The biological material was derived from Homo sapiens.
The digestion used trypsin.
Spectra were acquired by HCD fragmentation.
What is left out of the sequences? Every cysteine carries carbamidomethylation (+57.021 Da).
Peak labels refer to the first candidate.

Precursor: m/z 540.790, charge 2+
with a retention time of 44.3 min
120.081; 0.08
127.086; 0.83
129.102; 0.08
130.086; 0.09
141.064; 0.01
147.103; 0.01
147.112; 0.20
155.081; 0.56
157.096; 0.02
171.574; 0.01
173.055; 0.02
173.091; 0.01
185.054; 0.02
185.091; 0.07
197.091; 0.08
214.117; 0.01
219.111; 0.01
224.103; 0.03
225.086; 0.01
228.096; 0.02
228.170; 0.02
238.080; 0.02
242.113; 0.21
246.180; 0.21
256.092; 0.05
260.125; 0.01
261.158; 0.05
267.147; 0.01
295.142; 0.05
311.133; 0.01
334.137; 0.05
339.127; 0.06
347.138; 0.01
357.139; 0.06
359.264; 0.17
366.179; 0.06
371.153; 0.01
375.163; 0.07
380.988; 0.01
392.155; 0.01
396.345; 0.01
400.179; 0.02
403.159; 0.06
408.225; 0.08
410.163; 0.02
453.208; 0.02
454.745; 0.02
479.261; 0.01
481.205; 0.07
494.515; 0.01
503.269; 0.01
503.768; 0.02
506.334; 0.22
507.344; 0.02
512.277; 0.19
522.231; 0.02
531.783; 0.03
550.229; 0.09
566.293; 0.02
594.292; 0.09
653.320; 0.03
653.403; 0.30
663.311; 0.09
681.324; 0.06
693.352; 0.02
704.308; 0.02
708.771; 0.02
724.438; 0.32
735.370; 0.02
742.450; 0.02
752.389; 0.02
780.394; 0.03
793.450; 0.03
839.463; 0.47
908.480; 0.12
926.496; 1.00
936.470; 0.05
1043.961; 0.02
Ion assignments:
- 147.11: y1 +K
- 246.18: y2 +V
- 359.26: y3 +L
- 506.33: y4 +F
- 653.40: y5 +F
- 724.44: y6 +A
- 839.46: y7 +N(deam)
- 926.50: y8 +S
- 512.28: y9^2+ +P
- 155.08: b2 +GP
- 242.11: b3 +S
- 357.14: b4 +N(deam)
- 129.10: y1-H2O
- 130.09: y1-NH3
- 228.17: y2-H2O
- 908.48: y8-H2O
- 454.75: y8-H2O^2+
- 503.27: y9-H2O^2+
- 503.77: y9-NH3^2+
- 224.10: b3-H2O
- 339.13: b4-H2O
- 410.16: b5-H2O
- 704.31: b7-H2O
- 127.09: a2
- 214.12: a3
- 531.78: parent-H2O^2+
- 157.10: int. PS-CO
- 185.09: int. PS
- 219.11: int. AF
- 261.16: int. FL
- 267.15: int. FF-CO
- 295.14: int. FF
- 334.14: int. N(deam)AF
- 366.18: int. AFF
- 371.15: int. PSN(deam)A
- 408.23: int. FFL
- 479.26: int. AFFL
- 481.21: int. N(deam)AFF
- 120.08: imm F
Possible peptides: {"GPSN(deam)AFFLVK": "confident, 99%"}
Modifications: deamidation on N4 | Explained intensity: 84% | Cleavages seen: 9 of 9 | Protein: Transcriptional enhancer factor TEF-3 (TEAD4, Q15561) | Organism: Homo sapiens | Precursor neutral mass: 1079.565 Da